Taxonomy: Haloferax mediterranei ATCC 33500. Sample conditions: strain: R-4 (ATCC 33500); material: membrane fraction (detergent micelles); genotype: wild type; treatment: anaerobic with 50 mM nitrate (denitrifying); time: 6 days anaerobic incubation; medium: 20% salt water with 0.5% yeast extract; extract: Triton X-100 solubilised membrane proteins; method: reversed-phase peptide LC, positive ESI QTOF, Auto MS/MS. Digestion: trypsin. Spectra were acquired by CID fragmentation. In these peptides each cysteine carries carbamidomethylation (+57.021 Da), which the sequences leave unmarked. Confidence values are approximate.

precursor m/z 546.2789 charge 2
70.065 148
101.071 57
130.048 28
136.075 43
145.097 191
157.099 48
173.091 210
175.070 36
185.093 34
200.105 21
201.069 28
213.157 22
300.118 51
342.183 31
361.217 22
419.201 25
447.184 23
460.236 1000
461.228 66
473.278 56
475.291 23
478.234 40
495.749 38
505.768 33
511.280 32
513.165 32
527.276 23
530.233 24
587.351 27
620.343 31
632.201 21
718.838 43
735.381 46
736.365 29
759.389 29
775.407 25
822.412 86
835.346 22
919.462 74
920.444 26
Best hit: TAPSDFLQGR (prob. 99%)
PTMs: none
Calculated monoisotopic mass: 1090.5407 Da
Mass error: +2.3 ppm
Share of listed intensity explained: 72%
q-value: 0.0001
Residues whose order the peaks leave open: L7-R10
Ions assigned:
| m/z | ion |
|---|---|
| 473.278 | y4 |
| 620.343 | y5 |
| 735.381 | y6 |
| 822.412 | y7 |
| 919.462 | y8 |
| 460.236 | y8^2 |
| 495.749 | y9^2 |
| 173.091 | b2 |
| 145.097 | a2 |
| 185.093 | internal PS |
| 300.118 | internal PSD |
| 447.184 | internal PSDF |
| 70.065 | imm(P) |
| 101.071 | imm(Q) |